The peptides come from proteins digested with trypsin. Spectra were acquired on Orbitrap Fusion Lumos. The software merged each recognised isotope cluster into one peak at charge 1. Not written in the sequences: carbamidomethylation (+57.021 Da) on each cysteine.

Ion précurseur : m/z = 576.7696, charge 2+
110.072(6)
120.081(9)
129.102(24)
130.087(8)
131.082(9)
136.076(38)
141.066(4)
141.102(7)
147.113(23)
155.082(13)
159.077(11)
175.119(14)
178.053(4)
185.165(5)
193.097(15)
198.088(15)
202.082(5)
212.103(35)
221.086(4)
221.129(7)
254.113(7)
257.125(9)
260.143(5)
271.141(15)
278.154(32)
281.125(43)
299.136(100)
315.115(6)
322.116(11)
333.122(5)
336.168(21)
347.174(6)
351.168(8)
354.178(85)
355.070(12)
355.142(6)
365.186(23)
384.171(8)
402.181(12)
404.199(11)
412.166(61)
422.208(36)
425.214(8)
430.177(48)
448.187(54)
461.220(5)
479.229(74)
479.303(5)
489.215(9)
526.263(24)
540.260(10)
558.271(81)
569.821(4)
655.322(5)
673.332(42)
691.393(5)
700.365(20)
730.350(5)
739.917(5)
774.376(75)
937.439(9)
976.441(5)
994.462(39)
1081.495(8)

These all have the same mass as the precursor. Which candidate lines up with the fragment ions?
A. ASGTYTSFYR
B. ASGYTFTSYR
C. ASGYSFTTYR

B
Compare the matched b and y ions: 6 for A, 9 for B and 6 for C.

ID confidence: 0.99
Labelled peaks:
774.376 y6
673.332 y5
994.462 y8
136.076 immonium Y
526.263 y4
198.088 b3-H2O
175.119 y1
159.077 b2
937.439 y7
120.081 immonium F
131.082 a2
1081.495 y9
425.214 y3
655.322 y5-H2O
141.066 b2-H2O